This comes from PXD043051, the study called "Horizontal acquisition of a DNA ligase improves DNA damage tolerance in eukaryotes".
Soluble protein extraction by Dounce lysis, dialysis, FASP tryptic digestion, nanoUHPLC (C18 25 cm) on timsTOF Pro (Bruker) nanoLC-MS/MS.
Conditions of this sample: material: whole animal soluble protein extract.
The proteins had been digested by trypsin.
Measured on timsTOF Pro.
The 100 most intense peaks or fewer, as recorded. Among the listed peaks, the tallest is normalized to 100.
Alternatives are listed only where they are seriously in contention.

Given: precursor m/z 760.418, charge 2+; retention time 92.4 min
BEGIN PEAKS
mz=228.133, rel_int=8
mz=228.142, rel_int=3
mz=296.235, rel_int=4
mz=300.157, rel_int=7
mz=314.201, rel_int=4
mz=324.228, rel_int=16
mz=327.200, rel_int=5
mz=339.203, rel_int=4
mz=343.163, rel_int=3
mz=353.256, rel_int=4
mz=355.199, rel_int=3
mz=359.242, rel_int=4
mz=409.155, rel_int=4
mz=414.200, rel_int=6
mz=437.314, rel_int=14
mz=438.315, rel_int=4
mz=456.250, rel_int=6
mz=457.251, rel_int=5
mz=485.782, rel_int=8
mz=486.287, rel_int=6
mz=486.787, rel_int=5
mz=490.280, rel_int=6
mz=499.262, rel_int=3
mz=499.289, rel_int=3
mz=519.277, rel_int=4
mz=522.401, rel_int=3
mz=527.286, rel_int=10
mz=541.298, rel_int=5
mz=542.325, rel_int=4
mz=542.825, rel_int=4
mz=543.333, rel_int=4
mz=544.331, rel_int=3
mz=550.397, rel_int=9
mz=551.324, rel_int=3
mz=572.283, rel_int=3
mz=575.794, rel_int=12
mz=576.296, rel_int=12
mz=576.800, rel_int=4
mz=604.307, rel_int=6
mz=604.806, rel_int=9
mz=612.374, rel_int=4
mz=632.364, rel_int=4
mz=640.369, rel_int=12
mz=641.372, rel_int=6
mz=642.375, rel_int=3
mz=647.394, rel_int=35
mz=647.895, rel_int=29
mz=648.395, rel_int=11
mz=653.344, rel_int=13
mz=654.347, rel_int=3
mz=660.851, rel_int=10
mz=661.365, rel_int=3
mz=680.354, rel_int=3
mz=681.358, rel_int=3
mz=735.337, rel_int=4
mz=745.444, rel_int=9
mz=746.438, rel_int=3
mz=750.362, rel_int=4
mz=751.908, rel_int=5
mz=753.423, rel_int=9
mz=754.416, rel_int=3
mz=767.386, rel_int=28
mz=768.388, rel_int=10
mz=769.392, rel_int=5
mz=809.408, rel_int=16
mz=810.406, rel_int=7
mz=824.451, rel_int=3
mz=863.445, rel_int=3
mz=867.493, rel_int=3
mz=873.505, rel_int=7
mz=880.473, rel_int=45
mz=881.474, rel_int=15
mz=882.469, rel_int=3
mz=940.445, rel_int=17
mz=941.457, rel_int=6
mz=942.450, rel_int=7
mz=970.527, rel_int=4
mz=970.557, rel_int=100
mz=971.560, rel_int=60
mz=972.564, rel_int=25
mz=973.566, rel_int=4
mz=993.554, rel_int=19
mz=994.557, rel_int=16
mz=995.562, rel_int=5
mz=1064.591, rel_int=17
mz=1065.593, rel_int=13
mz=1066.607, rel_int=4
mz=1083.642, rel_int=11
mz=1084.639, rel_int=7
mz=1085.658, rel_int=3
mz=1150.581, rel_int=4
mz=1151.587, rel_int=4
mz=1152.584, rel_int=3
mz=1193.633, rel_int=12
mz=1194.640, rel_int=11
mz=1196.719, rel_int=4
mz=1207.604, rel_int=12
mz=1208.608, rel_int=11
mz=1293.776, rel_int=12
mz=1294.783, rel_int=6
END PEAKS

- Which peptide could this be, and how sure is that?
  LNVEALLNYMAIR
Confidence: firm, 99%
Competing matches: -

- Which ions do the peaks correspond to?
  b2 228.133, int. VEA 300.157, b3 327.200, int. NVE 343.163, y3 359.242, int. NYM 409.155, int. NVEA 414.200, b4 456.250, y4 490.280, a5 499.289, b5 527.286, a6 612.374, b6 640.369, b6 13C 641.372, b6 13C2 642.375, y5 653.344, y5 13C 654.347, y6-NH3 750.362, prec-NH3++ 751.908, y6 767.386, y6 13C 768.388, y6 13C2 769.392, y7-NH3 863.445, b8 867.493, y7 880.473, y7 13C 881.474, y8 993.554, y8 13C 994.557, y8 13C2 995.562, y9 1064.591, y9 13C 1065.593, y10 1193.633, y10 13C 1194.640

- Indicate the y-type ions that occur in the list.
  y3, y4, y5, y6, y7, y8, y9 and y10.

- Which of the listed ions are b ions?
  b2, b3, b4, b5, b6 and b8.